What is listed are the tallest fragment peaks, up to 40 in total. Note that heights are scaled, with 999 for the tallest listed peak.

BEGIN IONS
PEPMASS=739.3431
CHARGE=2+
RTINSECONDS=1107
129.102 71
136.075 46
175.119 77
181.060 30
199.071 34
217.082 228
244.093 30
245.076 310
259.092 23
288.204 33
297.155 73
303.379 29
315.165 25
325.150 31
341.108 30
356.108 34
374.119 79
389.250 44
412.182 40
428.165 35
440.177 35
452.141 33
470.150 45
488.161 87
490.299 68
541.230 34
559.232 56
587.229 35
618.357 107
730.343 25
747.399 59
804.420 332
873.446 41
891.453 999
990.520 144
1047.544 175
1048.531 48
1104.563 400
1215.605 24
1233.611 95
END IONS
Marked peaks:
- y8, 891.453
- y11, 1104.563
- y7, 804.420
- b2, 245.076
- a2, 217.082
- y10, 1047.544
- y9, 990.520
- y5, 618.357
- y12, 1233.611
- b5, 488.161
- b3, 374.119
- y1, 175.119
- y4, 490.299
- y6, 747.399
- a6, 559.232
- b5-H2O, 470.150
- y3, 389.250
- y8-H2O, 873.446
- b6, 587.229
- b3-H2O, 356.108
- y2, 288.204
- EGG internal, 244.093
- precursor-H2O++, 730.343
- y12-H2O, 1215.605
- EE internal, 259.092
Rank 1: DEEGGVSGEQTTLR, probability 0.99
Mods: none
Chemical formula: C58H96N18O27
Calculated monoisotopic mass: 1476.6692 Da
Mass error: +1.6 ppm
From protein: Poly(RC)-binding protein 3 (PCBP3, A0A2B4T0A2)
Protein's organism: Stylophora pistillata

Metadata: The sample material stems from Stylophora pistillata. Recorded for this sample: material: whole body tissue; treatment: seawater pCO2 ~940 ppm; time: 62 days; medium: seawater at 28 C; method: Q Exactive HF, label-free. Enzyme used for proteolysis: trypsin. Fragmentation = HCD.